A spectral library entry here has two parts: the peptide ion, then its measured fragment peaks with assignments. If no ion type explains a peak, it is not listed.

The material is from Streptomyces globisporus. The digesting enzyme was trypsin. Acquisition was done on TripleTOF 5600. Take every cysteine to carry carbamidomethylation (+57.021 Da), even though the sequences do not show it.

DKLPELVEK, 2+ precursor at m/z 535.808
m/z 86.098 intensiteit 16.9 Imm-L/I; m/z 129.103 intensiteit 56.1 y1-H2O;
m/z 227.102 intensiteit 12.0 b2-NH3; m/z 244.131 intensiteit 41.5 b2;
m/z 276.153 intensiteit 4.7 y2; m/z 339.203 intensiteit 35.1 b3-H2O;
m/z 340.190 intensiteit 22.9 b3-NH3; m/z 357.209 intensiteit 26.0 b3;
m/z 375.216 intensiteit 5.0 y3; m/z 439.250 intensiteit 13.5 internal-PELV;
m/z 488.310 intensiteit 8.6 y4; m/z 714.398 intensiteit 100.0 y6;
m/z 827.481 intensiteit 25.4 y7
Confidence: 95%